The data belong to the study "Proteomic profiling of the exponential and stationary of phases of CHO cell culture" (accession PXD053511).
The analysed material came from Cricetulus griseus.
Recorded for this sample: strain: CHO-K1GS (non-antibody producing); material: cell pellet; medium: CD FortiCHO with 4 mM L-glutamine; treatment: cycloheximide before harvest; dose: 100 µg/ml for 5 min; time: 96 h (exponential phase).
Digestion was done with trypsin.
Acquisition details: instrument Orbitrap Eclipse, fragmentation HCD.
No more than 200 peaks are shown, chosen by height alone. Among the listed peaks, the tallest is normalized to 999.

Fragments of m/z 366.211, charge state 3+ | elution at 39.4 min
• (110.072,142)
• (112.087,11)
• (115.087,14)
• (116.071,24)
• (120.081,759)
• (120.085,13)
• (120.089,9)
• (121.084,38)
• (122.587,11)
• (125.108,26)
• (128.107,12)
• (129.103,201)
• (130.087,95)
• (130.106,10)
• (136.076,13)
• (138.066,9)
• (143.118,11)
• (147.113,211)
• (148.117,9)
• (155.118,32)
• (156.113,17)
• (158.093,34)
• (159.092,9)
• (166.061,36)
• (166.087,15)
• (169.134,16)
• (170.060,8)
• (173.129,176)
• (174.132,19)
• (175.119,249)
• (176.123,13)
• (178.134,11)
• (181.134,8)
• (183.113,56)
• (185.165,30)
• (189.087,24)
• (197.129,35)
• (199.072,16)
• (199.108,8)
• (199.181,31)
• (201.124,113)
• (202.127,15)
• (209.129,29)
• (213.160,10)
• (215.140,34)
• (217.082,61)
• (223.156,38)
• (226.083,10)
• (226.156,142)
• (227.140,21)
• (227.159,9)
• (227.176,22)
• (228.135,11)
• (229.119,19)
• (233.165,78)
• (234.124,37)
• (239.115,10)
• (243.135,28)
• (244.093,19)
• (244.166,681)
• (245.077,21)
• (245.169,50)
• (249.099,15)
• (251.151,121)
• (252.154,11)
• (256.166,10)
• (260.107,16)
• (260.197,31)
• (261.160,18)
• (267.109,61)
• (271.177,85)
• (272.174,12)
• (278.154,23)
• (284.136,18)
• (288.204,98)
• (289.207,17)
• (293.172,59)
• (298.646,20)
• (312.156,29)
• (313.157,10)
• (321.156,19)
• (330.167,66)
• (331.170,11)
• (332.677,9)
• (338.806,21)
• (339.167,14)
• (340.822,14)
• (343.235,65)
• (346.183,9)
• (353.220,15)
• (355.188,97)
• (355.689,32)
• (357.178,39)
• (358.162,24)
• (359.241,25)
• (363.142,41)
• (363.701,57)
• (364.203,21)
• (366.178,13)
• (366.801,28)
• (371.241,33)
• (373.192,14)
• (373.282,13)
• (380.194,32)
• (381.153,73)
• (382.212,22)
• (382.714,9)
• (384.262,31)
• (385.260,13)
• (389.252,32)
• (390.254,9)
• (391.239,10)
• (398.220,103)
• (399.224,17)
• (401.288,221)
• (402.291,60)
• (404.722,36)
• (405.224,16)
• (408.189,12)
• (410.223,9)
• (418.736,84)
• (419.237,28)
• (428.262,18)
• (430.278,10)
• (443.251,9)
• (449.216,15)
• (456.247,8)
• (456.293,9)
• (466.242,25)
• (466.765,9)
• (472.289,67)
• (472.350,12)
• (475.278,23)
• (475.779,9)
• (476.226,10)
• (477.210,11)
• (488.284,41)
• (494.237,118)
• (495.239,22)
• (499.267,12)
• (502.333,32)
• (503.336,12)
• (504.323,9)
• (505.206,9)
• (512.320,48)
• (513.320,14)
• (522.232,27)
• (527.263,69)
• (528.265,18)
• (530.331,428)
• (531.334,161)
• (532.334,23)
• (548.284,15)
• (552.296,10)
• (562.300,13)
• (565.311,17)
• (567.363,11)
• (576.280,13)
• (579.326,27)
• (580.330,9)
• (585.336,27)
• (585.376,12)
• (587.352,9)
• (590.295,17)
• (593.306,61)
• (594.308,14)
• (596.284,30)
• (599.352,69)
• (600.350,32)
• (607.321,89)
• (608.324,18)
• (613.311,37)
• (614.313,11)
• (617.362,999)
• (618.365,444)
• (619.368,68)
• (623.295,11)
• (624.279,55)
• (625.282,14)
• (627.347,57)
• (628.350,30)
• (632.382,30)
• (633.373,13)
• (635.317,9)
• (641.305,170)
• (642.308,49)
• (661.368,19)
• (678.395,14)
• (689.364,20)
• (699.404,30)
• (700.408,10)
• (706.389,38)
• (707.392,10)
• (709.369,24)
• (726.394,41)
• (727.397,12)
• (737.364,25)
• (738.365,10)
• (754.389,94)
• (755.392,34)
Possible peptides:
* FLHENLVPK	99%
Elemental formula: C52H81N13O13
Theoretical neutral mass: 1095.6077 Da
Bond coverage: 8 of 8
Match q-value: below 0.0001
From protein: Isovaleryl-CoA dehydrogenase, mitochondrial (Ivd, A0A9J7G720)
Position in protein: 55-63
Protein's organism: Cricetulus griseus
Precursor neutral mass: 1095.611 Da
Order taken from the database: none
Annotated peaks: 110.07: immonium H, 120.08: immonium F, 121.08: immonium F M+1, 122.59: y2²⁺, 129.10: y1-H2O, 130.09: y1-NH3, 130.11: y1-H2O M+1, 147.11: y1, 148.12: y1 M+1, 226.16: y2-H2O, 227.14: y2-NH3, 227.16: y2-H2O M+1, 233.17: a2, 244.17: y2, 245.17: y2 M+1, 261.16: b2, 321.16: b5²⁺, 339.17: internal ENL-H2O, 343.24: y3, 357.18: internal ENL, 363.14: internal HEN-H2O, 380.19: internal LHE, 381.15: internal HEN, 398.22: b3, 399.22: b3 M+1, 410.22: y7-NH3²⁺, 418.74: y7²⁺, 419.24: y7²⁺ M+1, 456.25: internal ENLV, 466.77: y8-NH3²⁺, 475.28: y8²⁺, 475.78: y8²⁺ M+1, 494.24: internal LHEN, 495.24: internal LHEN M+1, 499.27: a4, 527.26: b4, 528.27: b4 M+1, 613.31: a5, 614.31: a5 M+1, 623.30: b5-H2O, 624.28: b5-NH3, 625.28: b5-NH3 M+1, 641.31: b5, 642.31: b5 M+1, 699.40: y6, 700.41: y6 M+1, 726.39: a6, 727.40: a6 M+1, 737.36: b6-NH3, 738.37: b6-NH3 M+1, 754.39: b6, 755.39: b6 M+1